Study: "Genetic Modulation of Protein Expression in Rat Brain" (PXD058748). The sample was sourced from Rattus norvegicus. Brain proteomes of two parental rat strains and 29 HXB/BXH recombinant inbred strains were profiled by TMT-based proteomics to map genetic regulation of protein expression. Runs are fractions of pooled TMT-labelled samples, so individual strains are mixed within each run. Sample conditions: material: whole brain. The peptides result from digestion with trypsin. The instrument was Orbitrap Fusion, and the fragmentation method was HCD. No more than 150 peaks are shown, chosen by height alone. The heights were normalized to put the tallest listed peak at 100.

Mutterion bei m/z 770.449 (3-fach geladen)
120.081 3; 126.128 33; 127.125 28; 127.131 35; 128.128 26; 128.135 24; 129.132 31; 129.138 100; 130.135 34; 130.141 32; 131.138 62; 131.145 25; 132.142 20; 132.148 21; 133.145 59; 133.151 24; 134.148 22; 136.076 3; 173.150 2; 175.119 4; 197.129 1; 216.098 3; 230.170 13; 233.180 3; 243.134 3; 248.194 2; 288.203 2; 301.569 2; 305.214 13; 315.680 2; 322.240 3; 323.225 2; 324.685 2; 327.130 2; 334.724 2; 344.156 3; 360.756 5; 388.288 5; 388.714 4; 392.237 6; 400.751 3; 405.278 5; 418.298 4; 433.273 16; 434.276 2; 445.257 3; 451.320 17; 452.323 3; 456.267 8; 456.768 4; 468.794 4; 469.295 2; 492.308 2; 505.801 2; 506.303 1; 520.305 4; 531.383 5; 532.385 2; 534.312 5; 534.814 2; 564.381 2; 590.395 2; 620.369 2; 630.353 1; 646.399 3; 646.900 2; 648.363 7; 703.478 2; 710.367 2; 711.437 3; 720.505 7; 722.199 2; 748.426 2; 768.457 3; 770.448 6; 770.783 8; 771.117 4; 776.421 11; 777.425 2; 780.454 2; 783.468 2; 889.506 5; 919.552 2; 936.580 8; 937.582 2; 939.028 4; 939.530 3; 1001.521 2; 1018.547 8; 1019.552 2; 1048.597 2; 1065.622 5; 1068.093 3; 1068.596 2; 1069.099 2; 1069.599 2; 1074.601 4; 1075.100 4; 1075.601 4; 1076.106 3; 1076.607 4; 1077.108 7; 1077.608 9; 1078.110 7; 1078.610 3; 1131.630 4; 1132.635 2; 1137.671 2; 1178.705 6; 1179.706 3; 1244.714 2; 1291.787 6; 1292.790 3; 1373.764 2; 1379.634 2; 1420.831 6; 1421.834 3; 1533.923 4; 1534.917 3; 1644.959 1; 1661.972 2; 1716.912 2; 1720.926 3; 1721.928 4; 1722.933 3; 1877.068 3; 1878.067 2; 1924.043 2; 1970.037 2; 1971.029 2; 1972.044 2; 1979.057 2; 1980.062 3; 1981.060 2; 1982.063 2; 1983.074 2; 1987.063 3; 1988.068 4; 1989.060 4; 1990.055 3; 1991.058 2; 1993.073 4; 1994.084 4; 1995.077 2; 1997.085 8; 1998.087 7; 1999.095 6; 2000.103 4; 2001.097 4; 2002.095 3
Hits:
1) (+304.21)-QSQQLELLESELRK(+304.21) (prob. 0.99)
Calculated monoisotopic mass: 2308.3248 Da
Taxon: Rattus norvegicus
Precursor neutral mass: 2308.325 Da
Order taken from the database: S10-E11, L12-R13
Fragment ions:
mz,ion
126.13,tag reporter
127.13,tag reporter
127.13,tag reporter
128.13,tag reporter
128.14,tag reporter
129.13,tag reporter
129.14,tag reporter
130.14,tag reporter
130.14,tag reporter
131.14,tag reporter
131.15,tag reporter
132.14,tag reporter
132.15,tag reporter
133.15,tag reporter
133.15,tag reporter
134.15,tag reporter
216.10,internal SQ
243.13,internal LE
305.21,cleaved tag
344.16,internal SQQ
360.76,y3^2
405.28,a1
433.27,b1
434.28,b1 13C
451.32,y1
452.32,y1 13C
468.79,y5^2
469.30,y5^2 13C
492.31,a2
520.31,b2
590.40,y2-NH3
620.37,a3
630.35,b3-H2O
646.40,y8^2
646.90,y8^2 13C
648.36,b3
703.48,y3-NH3
720.51,y3
748.43,a4
770.45,precursor^3
770.78,precursor^3 13C
771.12,precursor^3 13C2
776.42,b4
777.43,b4 13C
889.51,b5
919.55,y5-NH3
936.58,y5
937.58,y5 13C
939.03,y13^2
939.53,y13^2 13C
1001.52,b6-NH3
1018.55,b6
1019.55,b6 13C
1048.60,y6-NH3
1065.62,y6
1131.63,b7
1132.64,b7 13C
1178.71,y7
1179.71,y7 13C
1244.71,b8
1291.79,y8
1292.79,y8 13C
1373.76,b9
1420.83,y9
1421.83,y9 13C
1533.92,y10
1534.92,y10 13C
1644.96,y11-NH3
1661.97,y11
1877.07,y13
1878.07,y13 13C